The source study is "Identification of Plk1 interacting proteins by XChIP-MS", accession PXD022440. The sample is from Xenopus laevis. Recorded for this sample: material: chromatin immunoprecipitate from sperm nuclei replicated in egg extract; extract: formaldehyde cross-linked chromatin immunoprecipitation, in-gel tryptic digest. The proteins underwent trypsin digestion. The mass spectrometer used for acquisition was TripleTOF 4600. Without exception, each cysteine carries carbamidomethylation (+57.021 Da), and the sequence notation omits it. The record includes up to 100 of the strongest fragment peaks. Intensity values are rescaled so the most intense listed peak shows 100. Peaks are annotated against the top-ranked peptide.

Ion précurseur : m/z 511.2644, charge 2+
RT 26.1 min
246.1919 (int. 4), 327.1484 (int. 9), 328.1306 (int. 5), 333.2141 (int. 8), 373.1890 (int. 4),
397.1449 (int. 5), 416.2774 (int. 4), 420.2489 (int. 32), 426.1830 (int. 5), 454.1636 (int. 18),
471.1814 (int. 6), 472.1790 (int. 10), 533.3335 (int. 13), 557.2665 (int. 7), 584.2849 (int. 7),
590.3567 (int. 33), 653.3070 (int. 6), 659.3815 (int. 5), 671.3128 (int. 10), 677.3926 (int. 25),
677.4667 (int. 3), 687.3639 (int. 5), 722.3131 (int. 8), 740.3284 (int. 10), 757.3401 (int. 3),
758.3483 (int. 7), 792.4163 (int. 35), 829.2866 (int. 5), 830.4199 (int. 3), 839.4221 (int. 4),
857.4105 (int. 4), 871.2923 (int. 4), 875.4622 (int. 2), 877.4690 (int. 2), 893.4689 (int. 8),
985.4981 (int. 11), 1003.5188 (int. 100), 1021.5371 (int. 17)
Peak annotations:
333.2141 → y3 +SVK
420.2489 → y4 +S
533.3335 → y5 +I
590.3567 → y6 +G
677.3926 → y7 +S
792.4163 → y8 +D
893.4689 → y9 +T
659.3815 → y7-H2O
875.4622 → y9-H2O
857.4105 → b9-H2O
Top hit: QTDSGISSVK [99%]
Mods: none | Calculated mass: 1020.5088 Da | Precursor error: +5.4 ppm | Share of listed intensity explained: 37% | Bonds covered: 7 of 9 | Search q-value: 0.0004 | Residues whose order the peaks leave open: S8-K10